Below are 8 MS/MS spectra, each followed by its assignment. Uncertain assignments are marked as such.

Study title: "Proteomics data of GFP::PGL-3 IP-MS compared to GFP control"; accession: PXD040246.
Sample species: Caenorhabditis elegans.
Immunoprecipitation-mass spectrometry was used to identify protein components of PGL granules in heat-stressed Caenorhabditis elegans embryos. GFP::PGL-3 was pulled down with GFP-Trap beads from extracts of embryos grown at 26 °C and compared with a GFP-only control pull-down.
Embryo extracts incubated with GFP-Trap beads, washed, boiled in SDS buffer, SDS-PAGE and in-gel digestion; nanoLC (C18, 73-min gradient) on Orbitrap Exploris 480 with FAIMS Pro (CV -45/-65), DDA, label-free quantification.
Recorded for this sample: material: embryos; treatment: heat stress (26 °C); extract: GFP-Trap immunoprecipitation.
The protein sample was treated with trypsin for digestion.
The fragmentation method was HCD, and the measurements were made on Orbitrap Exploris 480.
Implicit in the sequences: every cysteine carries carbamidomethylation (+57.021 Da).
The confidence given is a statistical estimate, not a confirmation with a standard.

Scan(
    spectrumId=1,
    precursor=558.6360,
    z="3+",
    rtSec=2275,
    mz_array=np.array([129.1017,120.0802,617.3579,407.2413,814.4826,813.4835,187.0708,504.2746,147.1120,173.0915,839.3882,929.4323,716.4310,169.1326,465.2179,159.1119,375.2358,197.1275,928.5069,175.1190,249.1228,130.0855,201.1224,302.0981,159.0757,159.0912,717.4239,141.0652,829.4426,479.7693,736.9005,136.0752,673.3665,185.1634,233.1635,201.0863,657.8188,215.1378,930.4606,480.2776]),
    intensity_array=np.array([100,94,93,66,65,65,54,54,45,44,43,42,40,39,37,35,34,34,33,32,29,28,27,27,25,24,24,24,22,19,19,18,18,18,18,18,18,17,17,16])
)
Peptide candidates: {"AEKDTAVHELYGLVK as its M+1 isotope": "75%"}
Annotated peaks: 147.11 = y1; 479.77 = y8²⁺; 736.90 = y13²⁺; 201.09 = b2; 657.82 = b12²⁺; 129.10 = y1-H2O; 130.09 = y1-NH3; 173.09 = a2; 136.08 = immonium Y

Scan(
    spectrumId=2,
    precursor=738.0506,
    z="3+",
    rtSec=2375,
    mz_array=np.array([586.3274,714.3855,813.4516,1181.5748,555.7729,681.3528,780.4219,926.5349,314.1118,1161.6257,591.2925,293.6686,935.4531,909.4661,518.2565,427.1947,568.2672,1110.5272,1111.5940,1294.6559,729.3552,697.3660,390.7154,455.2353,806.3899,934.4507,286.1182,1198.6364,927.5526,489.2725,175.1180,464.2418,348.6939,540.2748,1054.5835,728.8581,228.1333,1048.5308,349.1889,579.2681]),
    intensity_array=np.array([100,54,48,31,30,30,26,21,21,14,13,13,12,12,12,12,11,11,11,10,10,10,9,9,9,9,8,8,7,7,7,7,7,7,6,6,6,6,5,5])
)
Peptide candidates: {"FNAVCKVPALNSEAYRSGAR as its M+2 isotope": "30%"}
Annotated peaks: 175.12 = y1; 780.42 = y7; 390.72 = y7²⁺; 909.47 = y8; 455.24 = y8²⁺; 1110.53 = y10; 555.77 = y10²⁺; 1294.66 = y12

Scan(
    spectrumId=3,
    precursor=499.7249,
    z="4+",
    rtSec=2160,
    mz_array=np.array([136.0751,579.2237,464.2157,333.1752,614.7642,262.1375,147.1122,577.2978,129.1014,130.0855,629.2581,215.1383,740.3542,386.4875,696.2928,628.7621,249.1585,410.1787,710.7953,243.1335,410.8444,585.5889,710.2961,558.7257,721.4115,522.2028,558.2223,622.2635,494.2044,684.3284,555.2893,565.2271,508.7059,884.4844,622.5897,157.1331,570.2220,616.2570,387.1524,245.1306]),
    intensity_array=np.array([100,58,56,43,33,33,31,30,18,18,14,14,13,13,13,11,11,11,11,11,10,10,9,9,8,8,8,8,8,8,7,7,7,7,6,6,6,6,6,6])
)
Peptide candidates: {"LEYNYNSHNVYIMADK plus a sodium ion in place of a proton (+21.982 Da), site not determined": "40%"}
Annotated peaks: 147.11 = y1; 262.14 = y2; 333.18 = y3; 464.22 = y4; 577.30 = y5; 740.35 = y6; 522.20 = b8²⁺; 579.22 = b9²⁺; 628.76 = b10²⁺; 710.30 = b11²⁺; 129.10 = y1-H2O; 130.09 = y1-NH3; 570.22 = b9-H2O²⁺; 245.13 = internal IM; 136.08 = immonium Y; 629.26 = b10²⁺ 13C; 710.80 = b11²⁺ 13C

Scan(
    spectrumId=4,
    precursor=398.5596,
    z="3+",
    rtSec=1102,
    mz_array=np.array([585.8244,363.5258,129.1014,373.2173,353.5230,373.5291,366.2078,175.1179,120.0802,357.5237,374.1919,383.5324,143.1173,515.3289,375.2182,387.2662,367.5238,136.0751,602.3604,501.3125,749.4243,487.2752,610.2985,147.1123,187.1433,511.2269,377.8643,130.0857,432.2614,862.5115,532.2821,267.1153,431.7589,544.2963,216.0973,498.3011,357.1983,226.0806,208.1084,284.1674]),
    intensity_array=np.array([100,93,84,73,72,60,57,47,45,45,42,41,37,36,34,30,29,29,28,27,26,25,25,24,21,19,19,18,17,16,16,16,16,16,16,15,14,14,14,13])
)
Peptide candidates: {"NSQLFTKPTR as its M+2 isotope": "90%"}
Source protein: K Homology domain-containing protein (ascc-1, A9Z1L6)
Annotated peaks: 175.12 = y1; 373.22 = y3; 501.31 = y4; 602.36 = y5; 749.42 = y6; 375.22 = y6²⁺; 862.51 = y7; 431.76 = y7²⁺; 366.21 = y6-H2O²⁺; 487.28 = y8-NH3²⁺; 120.08 = immonium F; 432.26 = y7²⁺ 13C

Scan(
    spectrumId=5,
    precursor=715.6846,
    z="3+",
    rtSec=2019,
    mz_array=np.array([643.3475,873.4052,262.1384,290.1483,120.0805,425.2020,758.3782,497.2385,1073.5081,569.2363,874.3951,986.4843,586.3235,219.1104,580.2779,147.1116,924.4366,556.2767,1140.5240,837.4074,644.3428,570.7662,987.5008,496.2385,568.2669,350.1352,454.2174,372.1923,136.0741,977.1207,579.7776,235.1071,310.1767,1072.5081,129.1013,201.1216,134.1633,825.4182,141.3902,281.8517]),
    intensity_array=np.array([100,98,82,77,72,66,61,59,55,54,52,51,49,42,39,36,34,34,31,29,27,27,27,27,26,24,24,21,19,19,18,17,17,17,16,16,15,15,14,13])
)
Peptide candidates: {"SQRPSPPSSFSLDDGPSVQR as its M+1 isotope": "99%"}
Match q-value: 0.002
Source protein: Secreted protein (CELE_Y41D4B.6, A0A3B1DQC8)
Annotated peaks: 586.32 = y5; 643.35 = y6; 758.38 = y7; 873.41 = y8; 986.48 = y9; 1073.51 = y10; 372.19 = b3; 556.28 = b5; 837.41 = b8; 924.44 = b9; 579.78 = b11²⁺; 454.22 = b9-NH3²⁺; 1140.52 = b11-H2O; 570.77 = b11-H2O²⁺; 1072.51 = p²⁺; 201.12 = internal SL; 235.11 = internal SF; 120.08 = immonium F; 580.28 = b11²⁺ 13C

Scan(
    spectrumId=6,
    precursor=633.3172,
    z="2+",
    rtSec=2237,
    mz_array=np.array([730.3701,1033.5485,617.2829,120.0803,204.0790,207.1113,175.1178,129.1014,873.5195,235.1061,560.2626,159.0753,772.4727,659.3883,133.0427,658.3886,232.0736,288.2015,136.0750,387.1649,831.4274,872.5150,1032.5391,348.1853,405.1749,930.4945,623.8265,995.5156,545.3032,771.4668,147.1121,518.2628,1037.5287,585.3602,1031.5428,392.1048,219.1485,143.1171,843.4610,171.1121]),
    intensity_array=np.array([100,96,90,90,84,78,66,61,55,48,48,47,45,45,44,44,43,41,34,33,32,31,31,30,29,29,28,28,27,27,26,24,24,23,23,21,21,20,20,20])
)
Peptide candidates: {"CACTLIEQIR as its M+2 isotope": "99%"}
Source protein: Nuclear pore complex protein 5 (npp-5, Q19131)
Annotated peaks: 175.12 = y1; 288.20 = y2; 545.30 = y4; 658.39 = y5; 771.47 = y6; 872.52 = y7; 1032.54 = y8; 232.07 = b2; 392.10 = b3; 133.04 = a1; 204.08 = a2; 659.39 = y5 13C; 772.47 = y6 13C; 873.52 = y7 13C; 1033.55 = y8 13C

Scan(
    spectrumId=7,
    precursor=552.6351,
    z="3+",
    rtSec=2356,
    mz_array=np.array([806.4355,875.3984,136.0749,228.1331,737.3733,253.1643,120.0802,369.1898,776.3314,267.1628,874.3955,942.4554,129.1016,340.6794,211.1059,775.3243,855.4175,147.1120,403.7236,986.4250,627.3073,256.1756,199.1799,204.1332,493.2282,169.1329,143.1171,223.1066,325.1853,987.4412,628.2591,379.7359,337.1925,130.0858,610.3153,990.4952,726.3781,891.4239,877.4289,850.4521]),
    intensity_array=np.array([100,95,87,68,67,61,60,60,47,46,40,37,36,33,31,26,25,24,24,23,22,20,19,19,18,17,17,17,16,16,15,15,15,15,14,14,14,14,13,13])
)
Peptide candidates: {"RVPT[Dehydrated]PM[Oxidation]GLPVQFTSK": "80%"}
Annotated peaks: 147.11 = y1; 610.32 = y5; 806.44 = y7; 403.72 = y7²⁺; 256.18 = b2; 267.16 = b5²⁺; 340.68 = b6²⁺; 737.37 = b7; 369.19 = b7²⁺; 850.45 = b8; 129.10 = y1-H2O; 130.09 = y1-NH3; 120.08 = b2-NH3²⁺; 325.19 = internal PVQ

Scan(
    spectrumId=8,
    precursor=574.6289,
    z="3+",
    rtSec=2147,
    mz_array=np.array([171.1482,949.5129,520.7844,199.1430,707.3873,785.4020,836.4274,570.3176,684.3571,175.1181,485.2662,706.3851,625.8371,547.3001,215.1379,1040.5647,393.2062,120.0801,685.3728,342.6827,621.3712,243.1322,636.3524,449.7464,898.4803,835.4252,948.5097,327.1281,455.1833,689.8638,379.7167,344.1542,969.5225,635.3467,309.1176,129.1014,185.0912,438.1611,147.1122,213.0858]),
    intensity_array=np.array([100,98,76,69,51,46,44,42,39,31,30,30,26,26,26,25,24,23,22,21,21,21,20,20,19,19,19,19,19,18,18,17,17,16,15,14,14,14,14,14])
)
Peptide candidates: {"[Glu->pyro-Glu]-ETNQQVAALTHQMIR": "70%"}
Annotated peaks: 175.12 = y1; 547.30 = y4; 684.36 = y5; 342.68 = y5²⁺; 785.40 = y6; 393.21 = y6²⁺; 898.48 = y7; 449.75 = y7²⁺; 969.52 = y8; 485.27 = y8²⁺; 1040.56 = y9; 520.78 = y9²⁺; 570.32 = y10²⁺; 213.09 = b2; 327.13 = b3; 455.18 = b4; 625.84 = y11-NH3²⁺; 689.86 = y12-NH3²⁺; 309.12 = b3-H2O; 438.16 = b4-NH3; 185.09 = a2; 215.14 = internal LT; 344.15 = internal TNQ